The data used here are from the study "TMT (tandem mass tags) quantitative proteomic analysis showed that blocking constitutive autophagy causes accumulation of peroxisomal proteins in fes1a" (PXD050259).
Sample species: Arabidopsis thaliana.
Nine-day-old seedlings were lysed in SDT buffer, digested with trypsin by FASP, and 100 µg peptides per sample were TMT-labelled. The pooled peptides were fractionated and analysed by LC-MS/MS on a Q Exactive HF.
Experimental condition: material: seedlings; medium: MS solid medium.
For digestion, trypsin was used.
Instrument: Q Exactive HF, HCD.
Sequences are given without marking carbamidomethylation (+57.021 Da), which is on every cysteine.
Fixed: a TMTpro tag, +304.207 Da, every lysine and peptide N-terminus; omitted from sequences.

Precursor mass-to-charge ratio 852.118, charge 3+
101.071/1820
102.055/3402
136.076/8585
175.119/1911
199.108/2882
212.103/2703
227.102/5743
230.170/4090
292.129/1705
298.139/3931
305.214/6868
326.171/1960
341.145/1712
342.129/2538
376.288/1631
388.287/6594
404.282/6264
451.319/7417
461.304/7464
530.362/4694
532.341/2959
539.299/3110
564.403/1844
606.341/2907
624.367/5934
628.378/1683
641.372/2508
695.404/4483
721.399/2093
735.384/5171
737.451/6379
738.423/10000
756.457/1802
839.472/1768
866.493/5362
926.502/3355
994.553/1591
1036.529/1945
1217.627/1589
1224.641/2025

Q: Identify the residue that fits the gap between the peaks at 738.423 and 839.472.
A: The match is threonine (T): gap 101.049, residue mass 101.048.

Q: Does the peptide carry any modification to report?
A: No, nothing to report.

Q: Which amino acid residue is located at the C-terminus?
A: Arginine, i.e. R.

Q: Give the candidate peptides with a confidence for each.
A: VGYLEQTEIYQSTPPGLQAR - secure

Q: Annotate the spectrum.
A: 175.119 -> y1+, 641.372 -> y6+, 738.423 -> y7+, 839.472 -> y8+, 926.502 -> y9+, 1217.627 -> y11+, 404.282 -> b1+, 461.304 -> b2+, 624.367 -> b3+, 737.451 -> b4+, 866.493 -> b5+, 994.553 -> b6+, 1224.641 -> b8+, 721.399 -> y7-NH3+, 376.288 -> a1+, 199.108 -> int TP, 292.129 -> int YQ, 101.071 -> immonium Q, 102.055 -> immonium E, 136.076 -> immonium Y, 305.214 -> tag ion

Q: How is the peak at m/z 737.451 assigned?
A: The peak at m/z 737.451 belongs to b4+, i.e. the first 4 residues (VGYL), charge 1+.